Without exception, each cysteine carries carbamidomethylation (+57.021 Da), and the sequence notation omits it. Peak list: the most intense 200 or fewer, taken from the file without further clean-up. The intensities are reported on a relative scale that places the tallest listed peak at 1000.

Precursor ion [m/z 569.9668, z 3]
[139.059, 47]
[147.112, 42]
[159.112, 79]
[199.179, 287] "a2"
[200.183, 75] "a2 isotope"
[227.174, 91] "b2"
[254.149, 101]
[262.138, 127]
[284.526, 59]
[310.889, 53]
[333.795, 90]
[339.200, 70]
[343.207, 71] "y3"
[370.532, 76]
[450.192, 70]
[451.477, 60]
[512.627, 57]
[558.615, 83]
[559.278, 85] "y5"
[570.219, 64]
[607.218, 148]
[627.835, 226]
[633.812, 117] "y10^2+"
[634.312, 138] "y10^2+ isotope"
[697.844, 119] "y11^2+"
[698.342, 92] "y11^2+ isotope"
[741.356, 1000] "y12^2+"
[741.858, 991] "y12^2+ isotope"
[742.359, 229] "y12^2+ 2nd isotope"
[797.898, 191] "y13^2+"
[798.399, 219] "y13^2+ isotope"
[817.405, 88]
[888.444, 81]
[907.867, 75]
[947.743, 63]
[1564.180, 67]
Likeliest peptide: LLSQFRFEQSEPAR (fairly confident, 90%)
Molecular formula: C76H118N22O23
Precursor error: +2.7 ppm
Matched intensity: 67%
Cleavages seen: 6 of 13
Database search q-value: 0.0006
From protein: Putative methyltransferase (A4ZHU1)
Residues: 19-32
Organism: Mycolicibacterium smegmatis
Residues whose order the peaks leave open: F5-Q9, S10-E11, P12-R14

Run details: organism=Mycolicibacterium smegmatis. Experimental condition: material: cells; genotype: ApeB-FLAG; treatment: anhydrotetracycline induction; dose: 10 ng/mL anhydrotetracycline; time: stationary phase (24 h); medium: Middlebrook 7H9 with 0.2% glycerol and 0.05% Tween 80; extract: anti-FLAG immunoprecipitation eluate. Protease: trypsin. The instrument was Orbitrap Fusion Lumos, and the fragmentation method was HCD.